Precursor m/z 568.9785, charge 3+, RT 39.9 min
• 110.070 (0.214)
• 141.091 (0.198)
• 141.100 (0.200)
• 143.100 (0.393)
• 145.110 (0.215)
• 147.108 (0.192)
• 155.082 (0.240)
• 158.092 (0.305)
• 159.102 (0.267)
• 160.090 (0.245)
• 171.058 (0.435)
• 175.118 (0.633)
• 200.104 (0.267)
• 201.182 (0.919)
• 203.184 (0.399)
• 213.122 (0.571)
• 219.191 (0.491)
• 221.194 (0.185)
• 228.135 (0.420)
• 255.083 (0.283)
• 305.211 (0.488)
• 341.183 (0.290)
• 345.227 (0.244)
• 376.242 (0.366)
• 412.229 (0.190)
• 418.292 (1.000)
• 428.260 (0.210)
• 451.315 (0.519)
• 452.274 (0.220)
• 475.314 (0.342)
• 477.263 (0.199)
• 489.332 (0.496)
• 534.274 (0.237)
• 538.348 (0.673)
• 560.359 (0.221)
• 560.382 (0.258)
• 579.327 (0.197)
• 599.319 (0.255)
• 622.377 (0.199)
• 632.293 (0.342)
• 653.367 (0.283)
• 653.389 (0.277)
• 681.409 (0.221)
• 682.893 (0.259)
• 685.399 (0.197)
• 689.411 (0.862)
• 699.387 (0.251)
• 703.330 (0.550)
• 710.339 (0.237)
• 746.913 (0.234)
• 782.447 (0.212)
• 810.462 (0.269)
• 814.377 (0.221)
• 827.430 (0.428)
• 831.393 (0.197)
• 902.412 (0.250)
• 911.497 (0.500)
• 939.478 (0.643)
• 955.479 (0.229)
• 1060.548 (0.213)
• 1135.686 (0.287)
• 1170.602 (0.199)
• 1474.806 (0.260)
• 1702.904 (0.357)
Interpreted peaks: {"451.315": "y1 +K[iTRAQ8plex]", "538.348": "y2 +S", "653.367": "y3 +D", "682.893": "y9²⁺", "746.913": "y10²⁺ +Q", "213.122": "b2 +[Acetyl]-AV", "341.183": "b3 +Q", "681.409": "b6 +ALR", "810.462": "b7 +E", "939.478": "b8 +E", "1474.806": "y10-H2O", "782.447": "a7", "305.211": "whole tag"}
Putative peptide: [Acetyl]-AVQALREELDSK[iTRAQ8plex] (prob. 0.85); [iTRAQ8plex]-IAAEIAQAEEQAR with an M+1 precursor (prob. 0.05)
Different peptides fit this precursor.
Mods: acetylation on the N-terminus and an iTRAQ 8-plex tag on K12
Elemental formula: C66[13C]7H125N20[15N]O25
Precursor error: -13.1 ppm
Intensity explained: 23%
Bond coverage: 8 of 11
Protein: Vacuolar ATPase assembly protein VMA22 (Vma22, Q8VE99)
Protein positions: 2-13
Species: Mus musculus
Measured neutral mass: 1703.914 Da

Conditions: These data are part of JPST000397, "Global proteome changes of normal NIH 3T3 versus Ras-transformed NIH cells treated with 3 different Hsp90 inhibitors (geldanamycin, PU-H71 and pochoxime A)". Species: Mus musculus. Enzyme used for proteolysis: trypsin. MS used: TripleTOF 5600.